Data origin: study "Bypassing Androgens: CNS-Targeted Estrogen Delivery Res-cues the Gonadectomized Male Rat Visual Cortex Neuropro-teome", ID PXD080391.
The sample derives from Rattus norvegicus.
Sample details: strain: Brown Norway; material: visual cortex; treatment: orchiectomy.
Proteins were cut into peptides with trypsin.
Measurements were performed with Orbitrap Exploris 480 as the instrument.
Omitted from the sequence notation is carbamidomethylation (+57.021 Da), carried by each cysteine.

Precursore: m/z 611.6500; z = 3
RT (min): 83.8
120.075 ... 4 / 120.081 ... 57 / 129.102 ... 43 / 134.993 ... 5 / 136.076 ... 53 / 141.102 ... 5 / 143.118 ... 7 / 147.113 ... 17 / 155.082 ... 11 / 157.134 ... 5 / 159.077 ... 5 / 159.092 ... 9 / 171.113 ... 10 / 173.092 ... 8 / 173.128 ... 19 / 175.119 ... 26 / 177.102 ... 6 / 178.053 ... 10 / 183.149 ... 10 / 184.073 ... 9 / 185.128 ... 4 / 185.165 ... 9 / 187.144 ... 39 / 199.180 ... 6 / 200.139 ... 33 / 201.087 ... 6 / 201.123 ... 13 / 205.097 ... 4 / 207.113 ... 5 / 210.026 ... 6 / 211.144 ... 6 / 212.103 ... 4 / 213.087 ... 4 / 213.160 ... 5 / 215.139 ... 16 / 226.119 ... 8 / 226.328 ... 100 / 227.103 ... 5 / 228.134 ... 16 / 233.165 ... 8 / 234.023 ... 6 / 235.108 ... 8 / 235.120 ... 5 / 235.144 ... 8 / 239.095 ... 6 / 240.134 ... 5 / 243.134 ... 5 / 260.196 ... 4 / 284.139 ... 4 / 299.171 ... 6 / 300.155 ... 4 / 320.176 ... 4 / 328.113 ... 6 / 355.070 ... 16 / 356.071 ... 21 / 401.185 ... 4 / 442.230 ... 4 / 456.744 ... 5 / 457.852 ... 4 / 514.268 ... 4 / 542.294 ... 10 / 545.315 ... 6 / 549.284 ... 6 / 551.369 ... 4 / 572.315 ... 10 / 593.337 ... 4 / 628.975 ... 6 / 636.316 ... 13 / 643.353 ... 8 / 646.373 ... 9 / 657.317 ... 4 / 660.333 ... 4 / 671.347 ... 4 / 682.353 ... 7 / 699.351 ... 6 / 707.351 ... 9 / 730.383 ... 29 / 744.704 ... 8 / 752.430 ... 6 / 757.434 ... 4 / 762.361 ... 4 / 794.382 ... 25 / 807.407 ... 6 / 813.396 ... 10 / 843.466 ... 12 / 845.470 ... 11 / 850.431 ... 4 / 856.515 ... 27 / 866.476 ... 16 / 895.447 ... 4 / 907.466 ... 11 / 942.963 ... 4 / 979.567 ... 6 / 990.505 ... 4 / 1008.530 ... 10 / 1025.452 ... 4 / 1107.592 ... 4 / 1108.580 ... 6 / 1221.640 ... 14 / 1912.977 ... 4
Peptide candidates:
- NIANPTAMLLSASNM(ox)LR - 0.99
Mods: oxidation on M15
Elemental formula: C76H133N23O25S2
Monoisotopic mass: 1831.9284 Da
Mass error: -0.1 ppm
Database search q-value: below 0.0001
Order not fixed by the main ion series: N1-I2, N4-A7, N14-L16
Peak annotations: y1 at 175.119 | y4 at 549.284 | y5 at 636.316 | y6 at 707.351 | y7 at 794.382 | y8 at 907.466 | b2 at 228.134 | b3 at 299.171 | b7 at 682.353 | b8 at 813.396 | y5-CH4SO at 572.315 | y6-CH4SO at 643.353 | y7-CH4SO at 730.383 | y8-CH4SO at 843.466 | b11-H2O at 1108.580 | a2 at 200.139
Likely also present: KEGGLGPLNIPLLADVTK [z=3] - y1 at 147.113 | b6 at 542.294 | y6 at 646.373 | b8 at 752.430 | y8 at 856.515 | b9 at 866.476